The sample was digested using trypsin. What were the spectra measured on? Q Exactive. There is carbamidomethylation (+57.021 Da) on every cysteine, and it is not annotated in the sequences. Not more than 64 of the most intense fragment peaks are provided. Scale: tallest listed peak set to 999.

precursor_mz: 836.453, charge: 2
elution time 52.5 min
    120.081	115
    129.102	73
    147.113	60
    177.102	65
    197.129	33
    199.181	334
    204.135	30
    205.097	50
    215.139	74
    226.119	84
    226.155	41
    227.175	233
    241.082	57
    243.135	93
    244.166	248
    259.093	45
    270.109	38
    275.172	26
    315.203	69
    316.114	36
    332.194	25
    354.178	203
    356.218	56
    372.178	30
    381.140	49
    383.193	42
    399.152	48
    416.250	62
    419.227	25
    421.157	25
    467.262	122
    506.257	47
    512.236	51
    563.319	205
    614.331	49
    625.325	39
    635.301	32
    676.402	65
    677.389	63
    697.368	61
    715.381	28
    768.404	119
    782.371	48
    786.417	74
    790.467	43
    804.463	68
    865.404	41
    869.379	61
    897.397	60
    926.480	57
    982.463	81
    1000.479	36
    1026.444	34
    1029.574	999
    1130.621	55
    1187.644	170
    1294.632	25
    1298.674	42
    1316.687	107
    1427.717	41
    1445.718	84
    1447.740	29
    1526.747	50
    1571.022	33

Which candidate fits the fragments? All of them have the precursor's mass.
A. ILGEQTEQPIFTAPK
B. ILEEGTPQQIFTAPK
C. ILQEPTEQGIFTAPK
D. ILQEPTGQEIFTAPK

B; ILEEGTPQQIFTAPK. Count of matched b and y ions: 8 for A, 14 for B, 8 for C and 9 for D.

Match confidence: near certain
Identified fragments: 120.081 (immonium F) | 129.102 (y1-H2O) | 147.113 (y1) | 199.181 (a2) | 215.139 (int(LE-CO)) | 226.119 (int(PQ)) | 226.155 (y2-H2O) | 227.175 (b2) | 241.082 (int(EE-H2O)) | 243.135 (int(LE)) | 244.166 (y2) | 259.093 (int(EE)) | 315.203 (y3) | 316.114 (int(EEG)) | 354.178 (int(PQQ)) | 356.218 (b3) | 372.178 (int(LEE)) | 416.250 (y4) | 467.262 (int(PQQI)) | 563.319 (y5) | 614.331 (int(PQQIF)) | 625.325 (b6-H2O) | 676.402 (y6) | 715.381 (int(PQQIFT)) | 804.463 (y7) | 1029.574 (y9) | 1130.621 (y10) | 1187.644 (y11) | 1298.674 (y12-H2O) | 1316.687 (y12) | 1427.717 (y13-H2O) | 1445.718 (y13)